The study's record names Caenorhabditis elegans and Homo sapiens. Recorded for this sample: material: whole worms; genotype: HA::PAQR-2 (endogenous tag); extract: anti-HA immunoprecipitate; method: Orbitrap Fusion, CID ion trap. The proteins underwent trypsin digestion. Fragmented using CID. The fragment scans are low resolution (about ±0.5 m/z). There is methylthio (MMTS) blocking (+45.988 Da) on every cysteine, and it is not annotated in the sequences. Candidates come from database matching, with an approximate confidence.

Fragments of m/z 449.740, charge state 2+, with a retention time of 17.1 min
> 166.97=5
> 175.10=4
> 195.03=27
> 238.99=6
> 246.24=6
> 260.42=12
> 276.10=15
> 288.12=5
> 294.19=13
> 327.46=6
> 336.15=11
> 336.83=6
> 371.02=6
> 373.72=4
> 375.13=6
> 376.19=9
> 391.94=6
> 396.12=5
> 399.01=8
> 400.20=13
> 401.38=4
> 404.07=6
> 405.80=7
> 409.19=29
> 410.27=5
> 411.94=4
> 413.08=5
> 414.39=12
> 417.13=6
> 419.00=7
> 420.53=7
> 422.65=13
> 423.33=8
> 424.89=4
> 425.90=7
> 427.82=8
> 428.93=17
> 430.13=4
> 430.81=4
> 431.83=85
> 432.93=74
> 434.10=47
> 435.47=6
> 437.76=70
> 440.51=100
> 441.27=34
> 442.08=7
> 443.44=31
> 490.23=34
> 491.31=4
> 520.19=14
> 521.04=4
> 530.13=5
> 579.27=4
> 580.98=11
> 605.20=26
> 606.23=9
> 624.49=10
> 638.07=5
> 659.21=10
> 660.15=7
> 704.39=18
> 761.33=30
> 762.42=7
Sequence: HGVN[Deamidated]TITR
Match confidence: confident
Modifications: deamidation on N4; Matched intensity: 32%; Bonds covered: 5 of 7; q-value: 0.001; Protein's organism: Caenorhabditis elegans; Precursor neutral mass: 897.465 Da
Ion assignments: 166.97 a2 | 175.10 y1 | 195.03 b2 | 276.10 y2 or b3-H2O | 294.19 b3 | 409.19 b4 | 410.27 b4 13C | 440.51 precursor-H2O^2+ | 490.23 y4 | 491.31 y4 13C | 605.20 y5 | 704.39 y6 | 761.33 y7 | 762.42 y7 13C